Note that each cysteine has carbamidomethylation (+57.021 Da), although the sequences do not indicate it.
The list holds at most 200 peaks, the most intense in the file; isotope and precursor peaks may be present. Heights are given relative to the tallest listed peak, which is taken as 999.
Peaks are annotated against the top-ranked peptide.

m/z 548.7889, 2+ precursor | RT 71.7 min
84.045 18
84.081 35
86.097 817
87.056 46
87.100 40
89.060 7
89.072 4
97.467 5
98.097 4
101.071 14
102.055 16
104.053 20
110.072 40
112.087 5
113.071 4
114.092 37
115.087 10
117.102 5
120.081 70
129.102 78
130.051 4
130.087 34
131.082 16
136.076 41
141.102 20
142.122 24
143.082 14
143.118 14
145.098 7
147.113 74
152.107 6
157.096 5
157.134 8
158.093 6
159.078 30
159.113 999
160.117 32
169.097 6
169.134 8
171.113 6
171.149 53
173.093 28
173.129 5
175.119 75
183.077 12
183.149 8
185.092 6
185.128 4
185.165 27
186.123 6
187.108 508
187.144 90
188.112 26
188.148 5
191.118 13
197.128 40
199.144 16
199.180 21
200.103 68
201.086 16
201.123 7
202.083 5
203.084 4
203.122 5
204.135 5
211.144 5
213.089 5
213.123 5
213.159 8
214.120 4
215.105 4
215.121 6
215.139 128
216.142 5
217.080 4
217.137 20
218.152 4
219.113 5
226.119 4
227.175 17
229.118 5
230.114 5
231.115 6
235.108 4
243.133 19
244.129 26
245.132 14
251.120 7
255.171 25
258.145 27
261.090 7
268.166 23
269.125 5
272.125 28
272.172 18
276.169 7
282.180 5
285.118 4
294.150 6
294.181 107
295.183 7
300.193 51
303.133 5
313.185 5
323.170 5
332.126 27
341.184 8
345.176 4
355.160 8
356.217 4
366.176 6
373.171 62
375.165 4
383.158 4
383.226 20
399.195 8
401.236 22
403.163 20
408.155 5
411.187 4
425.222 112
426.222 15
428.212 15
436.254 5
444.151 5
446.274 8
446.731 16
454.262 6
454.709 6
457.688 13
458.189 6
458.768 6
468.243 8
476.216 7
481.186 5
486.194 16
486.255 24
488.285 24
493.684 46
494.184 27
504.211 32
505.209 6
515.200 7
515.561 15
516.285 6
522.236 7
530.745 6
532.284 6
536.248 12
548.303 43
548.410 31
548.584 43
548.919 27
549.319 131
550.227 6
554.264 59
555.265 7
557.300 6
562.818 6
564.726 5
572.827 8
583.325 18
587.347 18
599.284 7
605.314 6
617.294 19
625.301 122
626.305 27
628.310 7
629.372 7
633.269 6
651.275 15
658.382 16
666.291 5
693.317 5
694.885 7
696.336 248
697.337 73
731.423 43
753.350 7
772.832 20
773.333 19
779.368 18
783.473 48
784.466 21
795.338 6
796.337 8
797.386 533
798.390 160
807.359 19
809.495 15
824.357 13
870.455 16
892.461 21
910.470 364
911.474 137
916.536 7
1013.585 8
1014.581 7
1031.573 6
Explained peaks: 159.11 [a2], 86.10 [immonium L/I], 797.39 [y7], 187.11 [b2], 910.47 [y8], 696.34 [y6], 798.39 [y7 iso1], 911.47 [y8 iso1], 215.14 [IT internal], 625.30 [y5], 425.22 [y3], 294.18 [y2], 187.14 [IT-28 internal], 129.10 [y1-18], 147.11 [y1], 697.34 [y6 iso1], 120.08 [immonium F], 373.17 [TAAE internal], 554.26 [y4], 300.19 [b3], 197.13 [IT-18 internal], 87.10 [immonium L/I iso1], 84.08 [immonium K-17], 130.09 [y1-17], 160.12 [a2 iso1], 272.13 [AAE internal], 173.09 [TA internal], 626.31 [y5 iso1], 332.13 [AEM internal], 185.17 [VI-28 internal], 188.11 [b2 iso1], 244.13 [TAA internal], 401.24 [b4], 892.46 [y8-18], 383.23 [b4-18], 403.16 [AAEM internal], 104.05 [immonium M], 779.37 [y7-18], 84.05 [immonium E-18], 446.73 [y8-18(2+)], 201.09 [AE internal], 102.06 [immonium E], 426.22 [y3 iso1], 143.08 [AA internal], 536.25 [y4-18], 183.08 [AE-18 internal], 115.09 [AA-28 internal], 213.16 [VI internal], 399.20 [y7(2+)], 261.09 [EM internal], 145.10 [TA-28 internal], 276.17 [y2-18], 555.27 [y4 iso1], 295.18 [y2 iso1], 169.10 [b2-18], 454.26 [b5-18], 216.14 [IT internal iso1], 282.18 [b3-18], 188.15 [IT-28 internal iso1], 226.12 [TAA-18 internal]
What it could be:
  SVITAAEMFK, 99%
Formula: C49H81N11O15S | Calculated mass: 1095.5634 Da | Error: -0.2 ppm | Order not shown by the fragments: S1-V2

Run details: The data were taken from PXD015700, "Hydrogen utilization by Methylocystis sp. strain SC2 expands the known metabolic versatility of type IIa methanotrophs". Source species: Methylocystis hydrogenophila. Conditions of this sample: strain: SC2; material: cells. For digestion, trypsin was used. Instrument for these spectra: Q Exactive.